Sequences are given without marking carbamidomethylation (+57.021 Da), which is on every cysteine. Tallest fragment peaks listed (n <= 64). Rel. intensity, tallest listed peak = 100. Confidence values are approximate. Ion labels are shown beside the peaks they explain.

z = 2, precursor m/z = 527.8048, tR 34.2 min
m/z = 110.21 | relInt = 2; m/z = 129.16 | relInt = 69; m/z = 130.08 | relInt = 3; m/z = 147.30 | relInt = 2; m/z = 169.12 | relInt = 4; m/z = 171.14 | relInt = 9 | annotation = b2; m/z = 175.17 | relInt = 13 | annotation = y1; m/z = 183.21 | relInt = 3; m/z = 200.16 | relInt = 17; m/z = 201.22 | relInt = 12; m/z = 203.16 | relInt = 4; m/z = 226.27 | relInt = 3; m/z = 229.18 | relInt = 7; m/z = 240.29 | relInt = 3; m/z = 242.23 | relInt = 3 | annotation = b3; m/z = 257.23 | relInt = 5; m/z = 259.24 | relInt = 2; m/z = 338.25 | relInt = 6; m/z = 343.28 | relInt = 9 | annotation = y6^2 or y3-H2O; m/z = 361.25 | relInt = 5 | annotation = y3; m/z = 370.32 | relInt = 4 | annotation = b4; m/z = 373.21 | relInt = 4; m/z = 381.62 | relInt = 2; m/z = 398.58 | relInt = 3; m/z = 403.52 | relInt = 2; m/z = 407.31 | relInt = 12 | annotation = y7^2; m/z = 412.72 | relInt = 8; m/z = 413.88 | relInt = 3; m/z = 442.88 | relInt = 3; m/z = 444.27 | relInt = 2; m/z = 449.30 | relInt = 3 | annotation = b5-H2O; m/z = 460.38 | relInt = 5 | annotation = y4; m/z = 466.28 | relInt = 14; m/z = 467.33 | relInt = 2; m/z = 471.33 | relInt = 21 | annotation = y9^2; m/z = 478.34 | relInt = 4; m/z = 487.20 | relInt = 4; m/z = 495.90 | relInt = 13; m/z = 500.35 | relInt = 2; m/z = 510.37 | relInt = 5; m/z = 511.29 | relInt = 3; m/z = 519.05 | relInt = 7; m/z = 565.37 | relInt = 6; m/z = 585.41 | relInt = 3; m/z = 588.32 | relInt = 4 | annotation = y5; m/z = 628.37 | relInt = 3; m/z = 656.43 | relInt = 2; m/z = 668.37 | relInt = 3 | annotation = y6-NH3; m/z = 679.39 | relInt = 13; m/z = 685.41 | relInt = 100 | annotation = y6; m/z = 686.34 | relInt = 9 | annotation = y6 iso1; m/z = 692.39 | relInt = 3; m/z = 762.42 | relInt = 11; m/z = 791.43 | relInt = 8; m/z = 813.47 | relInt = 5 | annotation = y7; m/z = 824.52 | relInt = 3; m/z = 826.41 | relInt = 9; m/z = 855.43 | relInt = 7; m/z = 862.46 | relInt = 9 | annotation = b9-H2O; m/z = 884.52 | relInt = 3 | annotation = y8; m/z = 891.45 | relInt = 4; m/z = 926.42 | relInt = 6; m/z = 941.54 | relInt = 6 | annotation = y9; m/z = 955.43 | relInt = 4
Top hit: IGAKPQVGER (near certain)
PTMs: none
Molecular formula: C45H79N15O14
Calculated mass: 1053.5931 Da
Error: +1.9 ppm
Explained intensity: 42%
Bonds covered: 8 of 9
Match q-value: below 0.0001
Protein: Virion structural protein (SPN3US_0141, G5DEN4)
Protein's organism: Salmonella phage
Observed mass: 1053.595 Da

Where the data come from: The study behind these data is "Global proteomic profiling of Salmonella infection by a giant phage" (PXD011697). Sample organism: Salmonella phage SPN3US. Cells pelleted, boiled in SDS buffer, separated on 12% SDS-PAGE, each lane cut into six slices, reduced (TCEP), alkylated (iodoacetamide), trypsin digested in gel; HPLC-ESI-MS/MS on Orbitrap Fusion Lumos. Sample conditions: material: cells; medium: M9CA medium with glucose. The peptides result from digestion with trypsin. The peptides were measured on Orbitrap Fusion Lumos. Low-resolution MS/MS; allow 0.5 m/z on fragment masses.